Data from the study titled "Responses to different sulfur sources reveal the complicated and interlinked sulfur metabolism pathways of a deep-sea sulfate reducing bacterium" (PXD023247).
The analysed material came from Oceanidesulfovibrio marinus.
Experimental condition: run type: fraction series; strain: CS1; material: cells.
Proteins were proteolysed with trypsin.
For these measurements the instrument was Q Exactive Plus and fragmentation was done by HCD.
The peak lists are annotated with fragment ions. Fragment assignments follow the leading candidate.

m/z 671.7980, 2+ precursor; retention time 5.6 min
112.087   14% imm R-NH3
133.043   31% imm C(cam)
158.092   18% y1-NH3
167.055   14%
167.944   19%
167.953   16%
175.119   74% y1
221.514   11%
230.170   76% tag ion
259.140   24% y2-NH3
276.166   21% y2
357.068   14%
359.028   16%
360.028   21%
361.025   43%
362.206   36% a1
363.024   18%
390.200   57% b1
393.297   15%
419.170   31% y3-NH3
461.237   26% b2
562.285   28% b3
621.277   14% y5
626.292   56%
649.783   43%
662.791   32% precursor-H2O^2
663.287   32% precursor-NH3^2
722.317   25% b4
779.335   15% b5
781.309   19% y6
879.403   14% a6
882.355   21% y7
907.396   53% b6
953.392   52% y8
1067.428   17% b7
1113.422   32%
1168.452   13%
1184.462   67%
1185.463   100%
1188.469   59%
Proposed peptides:
1) (tmt)-C(cam)ATC(cam)GQC(cam)TR, firm
Mods: a TMT 6/10/11-plex tag on the N-terminus, carbamidomethylation on C1, carbamidomethylation on C4 and carbamidomethylation on C7; Theoretical neutral mass: 1341.5791 Da; Precursor mass error: +1.8 ppm; Matched intensity: 57%; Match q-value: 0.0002